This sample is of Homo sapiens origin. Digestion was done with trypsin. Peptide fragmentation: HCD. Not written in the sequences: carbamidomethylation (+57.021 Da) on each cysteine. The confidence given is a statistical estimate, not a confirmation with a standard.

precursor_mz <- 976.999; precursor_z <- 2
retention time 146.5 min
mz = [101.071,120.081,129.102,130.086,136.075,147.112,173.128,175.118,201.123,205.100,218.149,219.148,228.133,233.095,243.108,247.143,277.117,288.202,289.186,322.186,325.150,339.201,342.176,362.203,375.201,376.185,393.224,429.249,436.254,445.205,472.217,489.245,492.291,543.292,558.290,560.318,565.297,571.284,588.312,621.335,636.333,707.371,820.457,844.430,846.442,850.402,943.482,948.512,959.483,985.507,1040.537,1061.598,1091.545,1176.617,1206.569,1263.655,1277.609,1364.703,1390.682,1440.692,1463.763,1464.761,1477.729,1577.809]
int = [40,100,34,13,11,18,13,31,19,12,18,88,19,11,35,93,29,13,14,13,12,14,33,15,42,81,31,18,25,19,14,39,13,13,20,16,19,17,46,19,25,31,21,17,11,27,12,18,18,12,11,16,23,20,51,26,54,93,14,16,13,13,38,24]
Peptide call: FVQNVTSDLQLAAEFAAK with an M+1 precursor
Assignment confidence: 0.90
Molecular formula: C88H138N22O28 | Calculated mass: 1951.0051 Da | Protein match: Forkhead box protein K1 (FOXK1, P85037) | Position in protein: 268-285 | Measured neutral mass: 1951.983 Da (M+1 peak) | Residues whose order the peaks leave open: F1-V2
Peak identities: y1 (147.112), y2 (218.149), y3 (289.186), y4 (436.254), y5 (565.297), y6 (636.333), y7 (707.371), y8 (820.457), y9 (948.512), y10 (1061.598), y11 (1176.617), y12 (1263.655), y13 (1364.703), y14 (1463.763), y15 (1577.809), b2 (247.143), b3 (375.201), b4 (489.245), b5 (588.312), y1-H2O (129.102), y1-NH3 (130.086), y2-NH3 (201.123), y16-H2O^2 (844.430), b4-NH3 (472.217), b5-NH3 (571.284), a2 (219.148), a5 (560.318), int. VQ (228.133), int. QN (243.108), int. EF (277.117), int. VQN (342.176), imm(Q) (101.071), imm(F) (120.081), y14 M+1 (1464.761)